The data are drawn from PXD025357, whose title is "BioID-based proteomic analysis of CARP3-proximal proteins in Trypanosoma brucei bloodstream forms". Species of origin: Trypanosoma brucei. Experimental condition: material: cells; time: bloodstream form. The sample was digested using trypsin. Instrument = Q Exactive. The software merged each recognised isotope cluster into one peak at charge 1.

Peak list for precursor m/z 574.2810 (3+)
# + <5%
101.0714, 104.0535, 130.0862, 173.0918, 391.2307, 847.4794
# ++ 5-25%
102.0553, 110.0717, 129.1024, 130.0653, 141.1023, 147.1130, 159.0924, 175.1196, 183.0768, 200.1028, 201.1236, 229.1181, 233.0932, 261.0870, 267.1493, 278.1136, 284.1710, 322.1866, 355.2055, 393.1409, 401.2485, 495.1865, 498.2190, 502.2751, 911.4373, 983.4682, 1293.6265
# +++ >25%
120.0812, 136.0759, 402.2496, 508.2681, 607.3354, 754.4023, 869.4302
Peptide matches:
  VEAQPDGLDFFFAHK: 0.99
Modified residues: none
Monoisotopic mass: 1719.8257 Da
Share of listed intensity explained: 25%
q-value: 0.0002
Source protein: 60S ribosomal export protein NMD3 (Tb07.29K4.160, Q57VU3)
Neutral mass: 1719.821 Da
Order not fixed by the main ion series: V1-E2, A3-Q4, P5-L8, D9-F11
Ion assignments: 147.1130: y(1), 284.1710: y(2), 355.2055: y(3), 502.2751: y(4), 911.4373: y(7), 1293.6265: y(11), 229.1181: b(2), 129.1024: y(1)-H2O, 130.0862: y(1)-NH3, 201.1236: a(2), 498.2190: int. PDGLD, 101.0714: immonium Q, 102.0553: immonium E, 110.0717: immonium H, 120.0812: immonium F